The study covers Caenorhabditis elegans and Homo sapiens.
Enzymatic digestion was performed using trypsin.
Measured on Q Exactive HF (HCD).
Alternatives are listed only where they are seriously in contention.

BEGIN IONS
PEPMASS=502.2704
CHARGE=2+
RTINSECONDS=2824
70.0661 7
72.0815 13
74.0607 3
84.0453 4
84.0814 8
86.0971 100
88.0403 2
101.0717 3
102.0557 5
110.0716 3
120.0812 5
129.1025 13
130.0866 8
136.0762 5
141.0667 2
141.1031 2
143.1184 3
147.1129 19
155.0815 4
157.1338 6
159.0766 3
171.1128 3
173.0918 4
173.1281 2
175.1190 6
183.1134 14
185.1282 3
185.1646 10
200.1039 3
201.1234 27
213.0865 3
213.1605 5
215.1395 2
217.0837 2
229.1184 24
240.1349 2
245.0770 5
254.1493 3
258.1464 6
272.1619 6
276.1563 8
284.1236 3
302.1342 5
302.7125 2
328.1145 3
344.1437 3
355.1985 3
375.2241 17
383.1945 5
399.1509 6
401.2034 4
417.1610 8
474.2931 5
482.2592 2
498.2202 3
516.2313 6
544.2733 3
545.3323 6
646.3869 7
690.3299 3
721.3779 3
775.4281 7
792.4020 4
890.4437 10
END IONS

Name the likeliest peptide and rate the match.
LDETAVVEK - 99%

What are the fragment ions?
y1: 147.11
y2: 276.16
y3: 375.22
y4: 474.29
y5: 545.33
y7: 775.43
y8: 890.44
b2: 229.12
y1-H2O: 129.10
y1-NH3: 130.09
y2-H2O: 258.15
a2: 201.12
int. AV-CO: 143.12
int. TA-H2O: 155.08
int. AV: 171.11
int. TA: 173.09
int. DE-CO: 217.08
int. DE: 245.08
int. TAV-H2O: 254.15
int. TAV: 272.16
int. ETA-H2O: 284.12
int. ETA: 302.13
int. ETAV: 401.20
int. DETA: 417.16
immonium V: 72.08
immonium T: 74.06
immonium E-H2O: 84.05
immonium K-NH3: 84.08
immonium L/I: 86.10
immonium D: 88.04
immonium E: 102.06

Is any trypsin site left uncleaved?
Missed cleavages: none.

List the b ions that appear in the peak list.
b2.

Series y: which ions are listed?
y1, y2, y3, y4, y5, y7 and y8.